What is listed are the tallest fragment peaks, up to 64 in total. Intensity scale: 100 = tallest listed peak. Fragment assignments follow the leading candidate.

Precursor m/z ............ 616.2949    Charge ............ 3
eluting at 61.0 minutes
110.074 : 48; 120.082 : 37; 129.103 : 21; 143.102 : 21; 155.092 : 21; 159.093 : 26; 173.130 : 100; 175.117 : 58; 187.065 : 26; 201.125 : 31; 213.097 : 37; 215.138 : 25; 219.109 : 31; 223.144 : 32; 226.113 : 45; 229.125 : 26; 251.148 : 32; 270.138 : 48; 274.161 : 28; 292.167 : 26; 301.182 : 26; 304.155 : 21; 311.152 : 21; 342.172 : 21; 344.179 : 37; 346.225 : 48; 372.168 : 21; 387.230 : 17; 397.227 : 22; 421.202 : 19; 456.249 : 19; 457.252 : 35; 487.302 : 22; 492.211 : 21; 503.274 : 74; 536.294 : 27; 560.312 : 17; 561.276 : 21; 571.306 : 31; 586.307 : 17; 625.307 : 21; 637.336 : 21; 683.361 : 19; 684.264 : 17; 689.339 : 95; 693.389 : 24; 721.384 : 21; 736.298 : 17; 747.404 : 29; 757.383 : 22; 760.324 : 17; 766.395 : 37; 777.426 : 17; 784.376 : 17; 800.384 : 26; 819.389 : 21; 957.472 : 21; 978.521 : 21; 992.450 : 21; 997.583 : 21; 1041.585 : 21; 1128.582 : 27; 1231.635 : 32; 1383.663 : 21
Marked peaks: y1 +R at 175.117 | y4 +AAW at 503.274 | y6 +GE at 689.339 | y9 +SSE at 992.450 | b2 +HL at 251.148 | b6 at 683.361 | y7-H2O at 800.384 | b3-H2O at 346.225 | b7-H2O at 766.395 | immonium H at 110.074 | immonium F at 120.082 | immonium W at 159.093
Best candidate: HLIDGFTASSEGEAAWR (confidence 90%)
Modified residues: none
Elemental formula: C81H119N23O27
Monoisotopic mass: 1845.8646 Da
Matched intensity: 28%
Bond coverage: 6 of 16
Protein's organism: Corynebacterium glutamicum
Residues whose order the peaks leave open: H1-L2, I3-F6, T7-A8, S9-E11, G12-E13, A14-W16

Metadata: The sample originates from Corynebacterium glutamicum ATCC 13032. Sample conditions: strain: ATCC 13032; genotype: wild type; material: cells; medium: glucose minimal medium; time: late exponential phase; treatment: regular iron; dose: 36 µM iron. Proteolysis: trypsin. These spectra were measured on TripleTOF 6600.